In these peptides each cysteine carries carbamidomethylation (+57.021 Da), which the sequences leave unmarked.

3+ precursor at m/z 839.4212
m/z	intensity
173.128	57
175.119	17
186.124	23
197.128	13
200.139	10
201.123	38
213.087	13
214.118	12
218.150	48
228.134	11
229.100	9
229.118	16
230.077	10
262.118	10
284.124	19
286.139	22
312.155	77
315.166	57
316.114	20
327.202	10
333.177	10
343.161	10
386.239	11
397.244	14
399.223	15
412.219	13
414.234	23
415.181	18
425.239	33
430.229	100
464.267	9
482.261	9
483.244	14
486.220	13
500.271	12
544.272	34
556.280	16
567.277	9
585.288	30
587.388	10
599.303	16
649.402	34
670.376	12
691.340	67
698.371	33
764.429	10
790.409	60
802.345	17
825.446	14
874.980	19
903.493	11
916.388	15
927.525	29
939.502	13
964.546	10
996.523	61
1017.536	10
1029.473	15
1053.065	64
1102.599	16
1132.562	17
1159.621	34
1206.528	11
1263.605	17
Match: VAEDLGIPVDLMMDNLVFNPDAK
Estimated probability: 98%
Chemical formula: C111H178N26O36S2
Monoisotopic mass: 2515.2338 Da
Matched intensity: 55%
Backbone bonds with an ion: 13 of 22
Source protein: Ubiquinol--cytochrome c reductase, cytochrome C1 (VSAL_I2660, B6ELJ1)
Residues: 63-85
Order not fixed by the main ion series: V1-D4, L5-G6, P8-M12, A22-K23
Assignments: y2-H2O = 200.139; y2-NH3 = 201.123; y2 = 218.150; internal PDA = 284.124; internal DLG = 286.139; internal PVD = 312.155; y3-H2O = 315.166; internal AED = 316.114; internal NLV = 327.202; y3 = 333.177; internal DNL = 343.161; internal DLGI = 399.223; y4-H2O = 412.219; b4 = 415.181; internal IPVD = 425.239; y4 = 430.229; y9-H2O^2 = 500.271; y5 = 544.272; internal PVDLM = 556.280; b6-H2O = 567.277; b6 = 585.288; a7 = 670.376; y6 = 691.340; b7 = 698.371; y7 = 790.409; y8 = 903.493; y9 = 1017.536; y10 = 1132.562; y11 = 1263.605

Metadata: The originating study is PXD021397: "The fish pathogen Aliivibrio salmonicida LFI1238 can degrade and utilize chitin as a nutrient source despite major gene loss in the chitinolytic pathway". Source species: Aliivibrio salmonicida LFI1238. Recorded for this sample: strain: LFI1238; medium: minimal medium with 1% beta-chitin as sole carbon source; time: mid-exponential phase. The proteins were cleaved with trypsin. For these measurements the instrument was Q Exactive and fragmentation was done by HCD.